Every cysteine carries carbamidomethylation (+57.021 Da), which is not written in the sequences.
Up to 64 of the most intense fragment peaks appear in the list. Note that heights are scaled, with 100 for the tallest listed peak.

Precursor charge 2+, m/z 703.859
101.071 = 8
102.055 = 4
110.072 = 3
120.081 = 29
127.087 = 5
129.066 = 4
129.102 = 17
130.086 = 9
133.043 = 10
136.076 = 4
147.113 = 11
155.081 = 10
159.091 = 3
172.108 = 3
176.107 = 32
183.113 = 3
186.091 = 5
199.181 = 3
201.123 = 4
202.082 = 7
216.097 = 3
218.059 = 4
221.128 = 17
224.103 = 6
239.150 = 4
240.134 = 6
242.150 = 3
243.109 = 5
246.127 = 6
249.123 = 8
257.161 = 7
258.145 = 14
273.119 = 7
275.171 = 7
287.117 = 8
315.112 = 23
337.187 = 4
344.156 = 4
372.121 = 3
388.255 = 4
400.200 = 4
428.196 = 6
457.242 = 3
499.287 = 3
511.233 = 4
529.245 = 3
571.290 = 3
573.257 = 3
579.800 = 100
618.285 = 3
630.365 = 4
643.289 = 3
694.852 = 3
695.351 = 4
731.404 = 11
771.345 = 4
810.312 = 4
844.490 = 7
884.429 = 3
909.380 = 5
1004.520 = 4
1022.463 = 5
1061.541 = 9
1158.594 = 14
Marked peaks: 147.113 y1 | 275.171 y2 | 388.255 y3 | 731.404 y6 | 844.490 y7 | 1004.520 y8 | 1061.541 y9 | 1158.594 y10 | 579.800 y10++ | 249.123 b2 | 129.102 y1-H2O | 130.086 y1-NH3 | 257.161 y2-H2O | 258.145 y2-NH3 | 499.287 y4-NH3 | 571.290 y10-NH3++ | 221.128 a2 | 694.852 prec-H2O++ | 695.351 prec-NH3++ | 127.087 PG-CO internal | 155.081 PG internal | 216.097 TN internal | 218.059 GC internal | 242.150 QI internal | 243.109 NQ internal | 315.112 PGC internal | 344.156 TNQ internal | 428.196 PGCL internal | 457.242 LTNQ internal | 529.245 PGCLT internal | 643.289 PGCLTN internal | 101.071 imm Q | 120.081 imm F | 133.043 imm C(cam)
ID: FTPGCLTNQIQK (99%)
PTMs: only the fixed ones
Share of listed intensity explained: 70%
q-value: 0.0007
Residues the ladder does not order: F1-T2, T7-Q9

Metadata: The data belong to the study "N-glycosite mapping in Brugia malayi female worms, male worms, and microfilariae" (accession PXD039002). The sample was taken from Brugia malayi. Sample details: material: microfilariae; time: microfilariae; treatment: PNGase F deglycosylation in 18O water; extract: total tryptic peptides (no enrichment). Peptides were generated by digestion with trypsin. The mass spectrometer used was Q Exactive, with HCD as the fragmentation method.